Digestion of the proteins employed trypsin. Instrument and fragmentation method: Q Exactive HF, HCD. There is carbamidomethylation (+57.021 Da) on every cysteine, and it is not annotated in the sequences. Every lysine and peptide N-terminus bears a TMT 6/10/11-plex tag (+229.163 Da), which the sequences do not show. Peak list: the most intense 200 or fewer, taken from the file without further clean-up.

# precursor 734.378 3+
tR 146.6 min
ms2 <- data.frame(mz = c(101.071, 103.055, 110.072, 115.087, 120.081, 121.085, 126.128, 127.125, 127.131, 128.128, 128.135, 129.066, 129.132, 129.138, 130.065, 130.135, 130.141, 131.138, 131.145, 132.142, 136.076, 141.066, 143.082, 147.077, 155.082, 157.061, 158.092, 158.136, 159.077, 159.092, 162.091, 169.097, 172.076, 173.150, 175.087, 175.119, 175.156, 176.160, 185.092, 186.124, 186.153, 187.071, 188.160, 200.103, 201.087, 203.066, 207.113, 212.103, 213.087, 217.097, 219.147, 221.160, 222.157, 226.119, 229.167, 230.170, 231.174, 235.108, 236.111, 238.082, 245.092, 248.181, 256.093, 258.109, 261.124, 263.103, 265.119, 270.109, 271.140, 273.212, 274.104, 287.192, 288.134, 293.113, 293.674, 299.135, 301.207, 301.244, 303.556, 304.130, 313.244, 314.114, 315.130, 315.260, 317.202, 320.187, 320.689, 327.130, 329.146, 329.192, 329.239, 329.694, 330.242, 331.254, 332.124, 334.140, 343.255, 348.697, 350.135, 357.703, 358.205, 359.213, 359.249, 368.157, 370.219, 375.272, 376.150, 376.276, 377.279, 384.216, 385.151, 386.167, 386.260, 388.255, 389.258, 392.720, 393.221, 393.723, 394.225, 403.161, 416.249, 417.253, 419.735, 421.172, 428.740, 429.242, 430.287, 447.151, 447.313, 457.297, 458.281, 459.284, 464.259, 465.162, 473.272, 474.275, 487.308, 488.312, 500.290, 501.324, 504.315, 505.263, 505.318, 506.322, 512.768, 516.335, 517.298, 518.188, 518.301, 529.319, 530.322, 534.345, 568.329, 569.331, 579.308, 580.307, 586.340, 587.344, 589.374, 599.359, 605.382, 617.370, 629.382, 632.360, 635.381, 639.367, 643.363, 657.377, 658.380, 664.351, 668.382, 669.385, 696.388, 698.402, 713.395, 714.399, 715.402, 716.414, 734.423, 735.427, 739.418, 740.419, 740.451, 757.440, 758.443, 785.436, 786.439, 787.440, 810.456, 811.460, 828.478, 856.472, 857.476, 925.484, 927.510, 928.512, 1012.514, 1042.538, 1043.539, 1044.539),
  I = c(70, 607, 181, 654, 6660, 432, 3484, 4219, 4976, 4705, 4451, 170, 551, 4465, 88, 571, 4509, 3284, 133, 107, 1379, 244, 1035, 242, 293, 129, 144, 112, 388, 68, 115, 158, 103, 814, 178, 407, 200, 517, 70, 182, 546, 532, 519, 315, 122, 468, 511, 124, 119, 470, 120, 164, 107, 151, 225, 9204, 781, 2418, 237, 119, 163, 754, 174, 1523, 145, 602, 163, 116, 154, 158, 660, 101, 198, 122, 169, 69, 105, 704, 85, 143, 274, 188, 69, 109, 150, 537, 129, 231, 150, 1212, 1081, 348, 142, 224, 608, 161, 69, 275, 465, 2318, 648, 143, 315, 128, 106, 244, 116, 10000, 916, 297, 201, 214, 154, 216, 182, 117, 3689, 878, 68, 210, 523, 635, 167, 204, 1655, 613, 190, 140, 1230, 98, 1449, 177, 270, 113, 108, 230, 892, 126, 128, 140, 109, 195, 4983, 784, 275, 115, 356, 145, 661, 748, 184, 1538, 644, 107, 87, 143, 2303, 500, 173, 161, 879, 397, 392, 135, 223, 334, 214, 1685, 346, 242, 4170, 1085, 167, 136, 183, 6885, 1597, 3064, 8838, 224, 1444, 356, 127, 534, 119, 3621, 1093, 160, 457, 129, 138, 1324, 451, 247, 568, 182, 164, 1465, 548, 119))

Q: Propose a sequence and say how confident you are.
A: VEAGAGAAADFSDAAYEK
Estimated probability: 0.99

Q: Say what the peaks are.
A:
mz,ion
101.071,int AG-CO
115.087,int AA-CO
120.081,immonium F
121.085,immonium F isotope
126.128,tag reporter
127.125,tag reporter
127.131,tag reporter
128.128,tag reporter
128.135,tag reporter
129.066,int AG
129.132,tag reporter
129.138,tag reporter
130.135,tag reporter
130.141,tag reporter
131.138,tag reporter
131.145,tag reporter
132.142,tag reporter isotope
136.076,immonium Y
143.082,int AA
159.077,int AD-CO
187.071,int AD
200.103,int AGA
201.087,int EA
203.066,int SD
207.113,int FS-CO
217.097,int FS-H2O
230.170,intact tag
231.174,intact tag isotope
235.108,int FS
236.111,int FS isotope
256.093,int SDA-H2O
258.109,int EAG
263.103,int DF
265.119,int YE-CO
271.140,int AGAA
274.104,int SDA
293.113,int YE
301.244,a1+
329.146,int EAGA
329.239,b1+
330.242,b1+ isotope
332.124,int DFS-H2O
334.140,int ADF
350.135,int DFS
359.249,y1-NH3+
376.276,y1+
377.279,y1+ isotope
421.172,int ADFS
430.287,a2+
458.281,b2+
459.284,b2+ isotope
465.162,int DFSD
487.308,y2-H2O+
488.312,y2-H2O+ isotope
501.324,a3+
505.318,y2+
506.322,y2+ isotope
529.319,b3+
530.322,b3+ isotope
568.329,b4-H2O+
569.331,b4-H2O+ isotope
586.340,b4+
587.344,b4+ isotope
629.382,a5+
639.367,b5-H2O+
657.377,b5+
658.380,b5+ isotope
668.382,y3+
669.385,y3+ isotope
696.388,b6-H2O+
714.399,b6+
715.402,b6+ isotope
739.418,y4+
740.419,y4+ isotope
757.440,a7+
758.443,a7+ isotope
785.436,b7+
786.439,b7+ isotope
787.440,b7+ 2nd isotope
810.456,y5+
811.460,y5+ isotope
828.478,a8+
856.472,b8+
857.476,b8+ isotope
925.484,y6+
927.510,b9+
928.512,b9+ isotope
1012.514,y7+
1042.538,b10+
1043.539,b10+ isotope
1044.539,b10+ 2nd isotope

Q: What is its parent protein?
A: NAD(P) transhydrogenase, mitochondrial (EHUX00137_LOCUS26172, A0A7S3STK5), residues 71 to 88.

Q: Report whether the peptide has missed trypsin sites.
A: It has none.

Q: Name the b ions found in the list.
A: b1, b2, b3, b4, b5, b6, b7, b8, b9 and b10.